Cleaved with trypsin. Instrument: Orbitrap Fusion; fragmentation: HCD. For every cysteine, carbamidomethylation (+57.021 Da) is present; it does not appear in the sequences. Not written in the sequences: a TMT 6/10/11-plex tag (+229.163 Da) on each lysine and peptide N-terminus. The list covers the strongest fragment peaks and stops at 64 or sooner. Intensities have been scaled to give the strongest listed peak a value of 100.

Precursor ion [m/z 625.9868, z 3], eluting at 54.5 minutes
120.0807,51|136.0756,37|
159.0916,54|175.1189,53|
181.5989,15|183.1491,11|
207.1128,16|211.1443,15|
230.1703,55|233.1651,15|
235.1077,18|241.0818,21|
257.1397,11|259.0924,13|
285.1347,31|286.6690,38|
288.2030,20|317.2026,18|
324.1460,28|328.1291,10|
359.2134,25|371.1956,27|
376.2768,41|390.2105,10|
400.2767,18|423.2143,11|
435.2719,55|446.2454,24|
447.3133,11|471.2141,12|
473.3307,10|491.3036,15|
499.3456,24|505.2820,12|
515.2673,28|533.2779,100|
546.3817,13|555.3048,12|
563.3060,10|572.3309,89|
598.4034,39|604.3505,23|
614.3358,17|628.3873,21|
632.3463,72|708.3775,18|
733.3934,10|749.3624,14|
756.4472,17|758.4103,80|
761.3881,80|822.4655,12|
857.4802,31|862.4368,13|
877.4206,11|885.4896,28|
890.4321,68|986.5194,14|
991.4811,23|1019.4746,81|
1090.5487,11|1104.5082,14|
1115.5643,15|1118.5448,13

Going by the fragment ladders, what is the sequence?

The precursor ion (m/z 625.9868, charge 3+) has a neutral mass of 1874.939 Da.

The y series is read from the C-terminus and starts from water plus a proton (19.018):
y1 175.1189: +156.1011 = R
y2 288.2030: +113.0841 = L/I
y3 435.2719: +147.0689 = F
y4 572.3309: +137.0590 = H
y5 758.4103: +186.0794 = W
y6 857.4802: +99.0699 = V
y7 986.5194: +129.0392 = E
y8 1115.5643: +129.0449 = E
Beyond the last y ion, up to the whole peptide (MH+): 760.38 = an unresolved gap

b ions in order from the N-terminus, measured from a proton (1.007):
b1 359.2134: +358.2061 = E with the terminal +229.16
b2 446.2454: +87.0320 = S
b3 533.2779: +87.0325 = S
b4 632.3463: +99.0684 = V
b5 761.3881: +129.0418 = E
b6 890.4321: +129.0440 = E
b7 1019.4746: +129.0425 = E
b8 1118.5448: +99.0702 = V

So the match is ESSVEEEVWHFLR, and its mass works out to 1874.937 Da. Telling L from I takes more than these masses.

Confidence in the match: 99%
Explained peaks: [(175.12, "y1+"), (288.20, "y2+"), (435.27, "y3+"), (572.33, "y4+"), (286.67, "y4++"), (758.41, "y5+"), (857.48, "y6+"), (986.52, "y7+"), (1115.56, "y8+"), (359.21, "b1+"), (446.25, "b2+"), (533.28, "b3+"), (632.35, "b4+"), (761.39, "b5+"), (890.43, "b6+"), (1019.47, "b7+"), (1118.54, "b8+"), (555.30, "y4-NH3+"), (371.20, "y5-NH3++"), (515.27, "b3-H2O+"), (614.34, "b4-H2O+"), (505.28, "a3+"), (604.35, "a4+"), (733.39, "a5+"), (862.44, "a6+"), (991.48, "a7+"), (1090.55, "a8+"), (241.08, "internal-EE-H2O"), (257.14, "internal-HF-CO"), (259.09, "internal-EE"), (285.13, "internal-HF"), (324.15, "internal-WH"), (423.21, "internal-VWH"), (471.21, "internal-WHF"), (120.08, "immonium F"), (159.09, "immonium W"), (230.17, "whole tag")]